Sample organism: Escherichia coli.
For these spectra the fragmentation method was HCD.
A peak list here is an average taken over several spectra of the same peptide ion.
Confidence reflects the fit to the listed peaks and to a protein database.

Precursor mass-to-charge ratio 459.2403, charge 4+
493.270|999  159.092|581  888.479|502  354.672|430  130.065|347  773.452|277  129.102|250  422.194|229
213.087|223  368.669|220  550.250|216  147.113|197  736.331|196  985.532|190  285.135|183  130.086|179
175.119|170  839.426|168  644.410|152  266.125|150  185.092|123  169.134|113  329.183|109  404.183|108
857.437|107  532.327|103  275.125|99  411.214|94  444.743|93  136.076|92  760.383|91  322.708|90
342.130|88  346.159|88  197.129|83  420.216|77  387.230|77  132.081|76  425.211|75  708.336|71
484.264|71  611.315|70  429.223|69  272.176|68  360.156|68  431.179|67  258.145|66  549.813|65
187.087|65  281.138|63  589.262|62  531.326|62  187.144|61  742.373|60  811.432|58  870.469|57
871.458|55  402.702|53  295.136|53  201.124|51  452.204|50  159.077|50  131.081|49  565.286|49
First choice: FHHQWLPDELRVEK
Est. probability: 99%
PTMs: none
Chemical formula: C85H124N24O22
Cleavages seen: 10 of 13
Protein: Glutathione hydrolase proenzyme (ggt, P18956)
Protein positions: 514-527
What each peak is: y_1-H2O = 129.102, y_1-NH3 = 130.086, y_1 = 147.113, Imm-W = 159.092, int(PD-CO) = 185.092, int(PD) = 213.087, y_2-H2O = 258.145, int(HQ) = 266.125, int(HH) = 275.125, b_2 = 285.135, y_5^2+ = 322.708, y_8^3+ = 329.183, int(PDE) = 342.130, b_5-NH3^2+ = 360.156, b_5^2+ = 368.669, y_6^2+ = 387.230, b_3-H2O = 404.183, b_3 = 422.194, b_6^2+ = 425.211, y_7^2+ = 444.743, int(HQW) = 452.204, y_8-H2O^2+ = 484.264, y_8^2+ = 493.270, y_4 = 531.326, y_9^2+ = 549.813, b_4 = 550.250, int(HQWL) = 565.286, int(HHQW) = 589.262, int(PDELR) = 611.315, y_5 = 644.410, a_5 = 708.336, b_5 = 736.331, y_6 = 773.452, y_7-H2O = 870.469, y_7-NH3 = 871.458, y_7 = 888.479, y_8 = 985.532